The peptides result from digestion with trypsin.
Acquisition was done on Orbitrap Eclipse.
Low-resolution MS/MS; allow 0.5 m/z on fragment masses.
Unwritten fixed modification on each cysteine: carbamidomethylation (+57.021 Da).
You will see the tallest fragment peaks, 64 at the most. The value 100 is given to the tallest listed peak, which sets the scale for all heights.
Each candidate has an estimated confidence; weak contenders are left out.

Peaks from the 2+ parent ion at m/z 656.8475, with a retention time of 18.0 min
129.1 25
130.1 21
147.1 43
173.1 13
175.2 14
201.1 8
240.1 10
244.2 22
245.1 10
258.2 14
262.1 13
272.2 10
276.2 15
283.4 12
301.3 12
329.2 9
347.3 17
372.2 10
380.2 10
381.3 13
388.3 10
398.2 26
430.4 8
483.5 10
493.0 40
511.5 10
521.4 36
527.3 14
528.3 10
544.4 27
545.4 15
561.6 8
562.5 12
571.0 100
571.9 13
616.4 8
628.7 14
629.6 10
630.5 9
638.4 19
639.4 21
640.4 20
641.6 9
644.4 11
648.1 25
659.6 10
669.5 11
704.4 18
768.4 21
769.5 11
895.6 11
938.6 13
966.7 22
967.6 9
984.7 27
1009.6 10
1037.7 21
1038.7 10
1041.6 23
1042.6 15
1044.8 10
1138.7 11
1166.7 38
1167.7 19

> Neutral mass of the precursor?
The m/z less the proton mass (1.00728), all multiplied by 2, is 1311.680 Da.

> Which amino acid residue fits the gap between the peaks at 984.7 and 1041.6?
The gap comes to 56.9. The residue that fits is glycine (G), residue mass 57.0.

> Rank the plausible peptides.
GDVGPSRPSLAEK
Posterior probability: 0.99

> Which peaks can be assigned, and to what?
y1 +K at 147.1; y2 +E at 276.2; y3 +A at 347.3; y6 +PSL at 644.4; y9 +PSR at 984.7; y9++ at 493.0; y10 +G at 1041.6; y10++ at 521.4; y11++ +V at 571.0; y12++ +D at 628.7; b2 +GD at 173.1; b3 +V at 272.2; b4 +G at 329.2; b7 +PSR at 669.5; b10 +PSL at 966.7; b11 +A at 1037.7; b12 +E at 1166.7; y2-H2O at 258.2; a3 at 244.2; a4 at 301.3; precursor-H2O++ at 648.1; b10 isotope at 967.6; b11 isotope at 1038.7; y10 isotope at 1042.6; b12 isotope at 1167.7